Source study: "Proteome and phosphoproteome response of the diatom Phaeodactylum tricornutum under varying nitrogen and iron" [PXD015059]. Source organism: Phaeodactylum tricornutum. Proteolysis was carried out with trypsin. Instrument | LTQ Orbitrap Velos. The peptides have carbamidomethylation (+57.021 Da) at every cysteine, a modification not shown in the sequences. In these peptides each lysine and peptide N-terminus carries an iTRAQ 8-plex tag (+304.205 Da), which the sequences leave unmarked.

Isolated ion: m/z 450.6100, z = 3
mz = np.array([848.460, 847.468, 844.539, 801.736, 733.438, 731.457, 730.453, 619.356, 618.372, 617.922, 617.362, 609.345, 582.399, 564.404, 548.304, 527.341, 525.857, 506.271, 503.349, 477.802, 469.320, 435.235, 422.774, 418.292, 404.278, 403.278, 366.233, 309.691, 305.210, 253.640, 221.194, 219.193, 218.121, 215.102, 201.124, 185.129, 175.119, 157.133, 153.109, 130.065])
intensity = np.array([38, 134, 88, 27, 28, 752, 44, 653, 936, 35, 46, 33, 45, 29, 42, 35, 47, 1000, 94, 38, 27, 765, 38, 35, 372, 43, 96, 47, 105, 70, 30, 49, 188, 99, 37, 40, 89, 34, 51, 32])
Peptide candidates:
1. VVDLLAPYR (confidence 0.99)
Molecular formula: C56[13C]7H104N15[15N]O16; Theoretical neutral mass: 1348.8021 Da; Explained intensity: 85%; Taxon: Phaeodactylum tricornutum; Order not shown by the fragments: P7-Y8
Assigned peaks:
* 175.119 = y1
* 435.235 = y3
* 218.121 = y3++
* 506.271 = y4
* 253.640 = y4++
* 619.356 = y5
* 847.468 = y7
* 404.278 = b1
* 503.349 = b2
* 618.372 = b3
* 731.457 = b4
* 844.539 = b5
* 157.133 = int(LA-CO)
* 185.129 = int(LA)
* 215.102 = int(VD)
* 305.210 = intact tag